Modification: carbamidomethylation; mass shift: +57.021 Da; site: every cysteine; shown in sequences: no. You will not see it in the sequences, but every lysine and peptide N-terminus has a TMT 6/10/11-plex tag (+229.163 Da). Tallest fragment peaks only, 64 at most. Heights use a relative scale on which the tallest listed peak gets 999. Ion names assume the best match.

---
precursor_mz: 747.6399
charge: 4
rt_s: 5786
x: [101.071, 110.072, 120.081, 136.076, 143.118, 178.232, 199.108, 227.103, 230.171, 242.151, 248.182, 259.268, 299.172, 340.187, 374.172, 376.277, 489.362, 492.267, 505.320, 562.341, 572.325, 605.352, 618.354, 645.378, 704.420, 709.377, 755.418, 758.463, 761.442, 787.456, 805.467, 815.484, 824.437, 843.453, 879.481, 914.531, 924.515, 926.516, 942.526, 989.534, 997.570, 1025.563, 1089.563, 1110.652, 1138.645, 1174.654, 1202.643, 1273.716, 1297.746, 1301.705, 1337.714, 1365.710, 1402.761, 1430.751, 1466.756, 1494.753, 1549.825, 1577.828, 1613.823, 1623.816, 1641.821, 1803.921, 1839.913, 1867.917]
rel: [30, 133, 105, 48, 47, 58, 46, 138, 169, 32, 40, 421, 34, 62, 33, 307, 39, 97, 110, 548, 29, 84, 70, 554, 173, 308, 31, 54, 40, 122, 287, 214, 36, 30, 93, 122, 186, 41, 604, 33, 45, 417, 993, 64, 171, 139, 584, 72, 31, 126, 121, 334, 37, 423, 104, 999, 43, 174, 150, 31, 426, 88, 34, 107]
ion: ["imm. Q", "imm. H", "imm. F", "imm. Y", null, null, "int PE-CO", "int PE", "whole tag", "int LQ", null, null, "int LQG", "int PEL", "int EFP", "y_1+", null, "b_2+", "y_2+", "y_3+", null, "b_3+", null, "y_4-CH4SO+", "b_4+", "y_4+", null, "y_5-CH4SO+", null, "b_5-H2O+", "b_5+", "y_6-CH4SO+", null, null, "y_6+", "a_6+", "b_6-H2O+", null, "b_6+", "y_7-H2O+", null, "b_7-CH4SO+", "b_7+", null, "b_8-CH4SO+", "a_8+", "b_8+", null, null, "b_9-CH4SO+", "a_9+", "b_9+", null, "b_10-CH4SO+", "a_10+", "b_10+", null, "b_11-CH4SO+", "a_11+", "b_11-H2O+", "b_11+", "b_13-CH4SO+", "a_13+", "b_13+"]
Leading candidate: FDLVTHM[+15.9949]IYEFPELQGIM[+15.9949]GEK [99%]
Precursor error: +2.6 ppm
Bonds covered: 16 of 20
Species: Bacillus subtilis
Stretches of unproven order: F1-D2, P12-E13, L14-Q15, G16-I17

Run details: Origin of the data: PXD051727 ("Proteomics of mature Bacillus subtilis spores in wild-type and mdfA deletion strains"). This sample is of Bacillus subtilis PY79 origin. Proteins were subjected to digestion with trypsin. Spectrometer: Orbitrap Fusion.